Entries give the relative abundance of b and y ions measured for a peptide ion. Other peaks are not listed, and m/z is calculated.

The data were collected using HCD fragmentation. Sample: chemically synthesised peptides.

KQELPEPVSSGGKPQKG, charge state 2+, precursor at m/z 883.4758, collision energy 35
204.134 230 y2
257.161 220 b2
332.193 70 y3
386.203 300 b3
423.227 110 y9^2+
429.246 699 y4
499.287 509 b4
521.288 100 y11^2+
557.341 90 y5
596.340 70 b5
634.336 80 y13^2+
671.383 100 y7
725.383 240 b6
758.416 120 y8
845.448 260 y9
845.960 120 b16^2+
921.504 60 b8
1041.569 639 y11
1170.611 60 y12
1267.664 999 y13
1337.706 100 b13
1380.748 120 y14

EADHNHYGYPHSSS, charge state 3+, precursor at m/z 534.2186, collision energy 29
106.050 80 y1
193.082 240 y2
280.114 140 y3
339.148 110 y6^2+
352.641 210 b6^2+
417.173 210 y4
449.190 200 y8^2+
514.226 999 y5
517.720 80 y9^2+
544.215 260 b9^2+
567.216 150 b5
574.741 160 y10^2+
592.741 120 b10^2+
643.271 230 y11^2+
661.271 140 b11^2+
677.289 210 y6
700.784 380 y12^2+
704.275 500 b6
734.310 609 y7
736.303 150 y13^2+
897.374 320 y8
1087.423 130 b9

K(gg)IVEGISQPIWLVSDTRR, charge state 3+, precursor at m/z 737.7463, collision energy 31
175.119 60 y1
216.638 20 y3^2+
356.229 100 b2
432.268 40 y3
455.298 90 b3
584.340 30 b4
621.851 70 y10^2+
685.881 20 y11^2+
729.397 140 y12^2+
785.939 50 y13^2+
814.449 360 y14^2+
878.971 500 y15^2+
928.505 999 y16^2+
969.536 20 b8
985.047 120 y17^2+
1032.558 20 y8
1242.695 20 y10

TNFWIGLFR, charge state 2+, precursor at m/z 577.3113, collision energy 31
175.119 90 y1
216.098 799 b2
322.187 70 y2
363.166 320 b3
435.271 50 y3
492.293 819 y4
549.246 60 b4
605.377 999 y5
662.330 30 b5
791.456 869 y6
938.525 769 y7
1052.568 30 y8

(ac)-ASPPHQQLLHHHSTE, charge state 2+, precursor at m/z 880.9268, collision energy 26
298.140 20 b3
473.199 190 y4
532.251 60 b5
610.258 160 y5
644.831 40 b11^2+
660.310 60 b6
683.834 50 y11^2+
713.360 220 b12^2+
732.361 50 y12^2+
747.317 110 y6
756.876 130 b13^2+
780.887 999 y13^2+
788.369 50 b7
807.400 60 b14^2+
824.403 310 y14^2+
860.401 60 y7
901.453 100 b8
973.485 50 y8
1014.537 110 b9
1101.544 30 y9
1151.596 110 b10
1229.602 30 y10
1288.655 80 b11
1366.661 30 y11
1463.714 60 y12

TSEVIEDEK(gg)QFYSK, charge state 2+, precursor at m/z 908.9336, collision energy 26
147.113 70 y1
189.087 90 b2
234.145 310 y2
318.130 519 b3
397.208 240 y3
417.198 669 b4
530.282 180 b5
544.277 210 y4
644.296 80 y9^2+
659.325 90 b6
672.335 130 y5
700.838 110 y10^2+
750.372 160 y11^2+
774.352 60 b7
814.894 140 y12^2+
858.410 70 y13^2+
903.394 80 b8
914.473 160 y6
1043.516 180 y7
1145.532 60 b9
1158.543 410 y8
1273.591 70 b10
1287.585 999 y9
1400.669 699 y10
1420.659 60 b11
1499.738 90 y11
1583.722 60 b12

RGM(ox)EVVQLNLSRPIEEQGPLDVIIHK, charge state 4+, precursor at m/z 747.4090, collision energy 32
147.113 245 y1
242.150 151 y6^3+
284.172 603 y2
295.142 358 b5^2+
344.676 245 b6^2+
397.256 377 y3
408.705 170 b7^2+
465.247 75 b8^2+
467.790 679 y8^2+
490.208 264 b4
496.300 396 y9^2+
522.269 132 b9^2+
578.811 151 b10^2+
589.276 811 b5
609.408 302 y5
685.021 94 b18^3+
688.345 754 b6
700.377 245 b12^2+
724.435 584 y6
805.446 302 b14^2+
816.403 811 b7
837.519 302 y7
869.967 396 b15^2+
872.491 57 y15^2+
916.007 320 y16^2+
929.487 207 b8
934.488 754 b16^2+
972.549 302 y17^2+
991.594 565 y9
998.518 471 b17^2+
1027.028 999 b18^2+
1029.571 565 y18^2+
1043.530 151 b9
1086.113 283 y19^2+
1150.142 75 y20^2+
1189.610 75 b21^2+

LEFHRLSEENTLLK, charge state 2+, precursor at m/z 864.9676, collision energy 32
147.113 444 y1
243.134 155 b2
260.197 511 y2
373.281 133 y3
474.329 67 y4
506.764 44 b8^2+
527.261 44 b4
571.285 178 b9^2+
588.372 67 y5
628.307 710 b10^2+
678.831 999 b11^2+
683.362 133 b5
717.414 44 y6
735.373 289 b12^2+
743.904 155 y12^2+
791.915 111 b13^2+
796.446 67 b6
808.426 22 y13^2+
883.478 67 b7
933.489 44 y8
1012.521 133 b8
1046.573 44 y9
1141.564 155 b9
1202.674 22 y10
1255.607 155 b10
1356.654 155 b11
1469.738 222 b12
1582.822 89 b13

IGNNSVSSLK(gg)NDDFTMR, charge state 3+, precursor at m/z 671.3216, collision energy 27
171.113 170 b2
175.119 150 y1
285.156 90 b3
306.159 120 y2
399.199 120 b4
407.207 140 y3
554.276 230 y4
570.759 430 y8^2+
585.299 70 b6
627.301 210 y9^2+
669.302 370 y5
714.333 420 y11^2+
759.363 110 b8
763.867 230 y12^2+
784.329 460 y6
807.383 310 y13^2+
864.404 170 y14^2+
872.447 100 b9
898.372 999 y7
921.426 360 y15^2+
949.937 799 y16^2+
1140.510 330 y8
1340.626 120 y10
1427.658 240 y11

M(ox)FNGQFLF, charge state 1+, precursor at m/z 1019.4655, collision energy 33
279.170 90 y2
295.111 999 b2
409.154 450 b3
466.175 529 b4
594.234 410 b5
741.302 250 b6

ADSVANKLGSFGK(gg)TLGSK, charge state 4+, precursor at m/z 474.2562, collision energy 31
147.113 140 y1
187.071 470 b2
234.145 90 y2
274.103 130 b3
291.166 340 y3
373.172 20 b4
374.222 90 y6^2+
402.732 110 y7^2+
404.250 190 y4
444.209 10 b5
446.258 20 y12^3+
476.267 120 y8^2+
505.298 380 y5
507.951 170 y14^3+
519.783 70 y9^2+
535.286 40 b15^3+
540.974 40 y15^3+
548.293 90 y10^2+
569.984 50 y16^3+
604.835 70 y11^2+
608.327 20 y17^3+
668.883 250 y12^2+
686.347 20 b7
725.904 250 y13^2+
747.436 110 y6
761.423 999 y14^2+
802.426 30 b15^2+
804.457 280 y7
810.957 100 y15^2+
951.526 70 y8
1038.558 80 y9
1095.579 240 y10
1208.663 110 y11

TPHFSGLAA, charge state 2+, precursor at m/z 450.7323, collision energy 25
161.092 589 y2
199.108 20 b2
336.167 30 b3
370.690 90 b7^2+
406.208 100 b8^2+
483.235 40 b4
570.267 30 b5
627.289 160 b6
740.373 999 b7
811.410 370 b8

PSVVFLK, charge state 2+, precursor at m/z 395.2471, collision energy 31
147.113 579 y1
185.092 380 b2
260.197 390 y2
284.160 300 b3
383.229 270 b4
407.265 519 y3
506.334 270 y4
530.297 90 b5
605.402 290 y5
692.434 999 y6

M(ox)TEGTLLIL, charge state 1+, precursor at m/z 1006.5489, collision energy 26
249.090 100 b2
536.202 280 b5
649.286 549 b6
762.370 999 b7
875.454 480 b8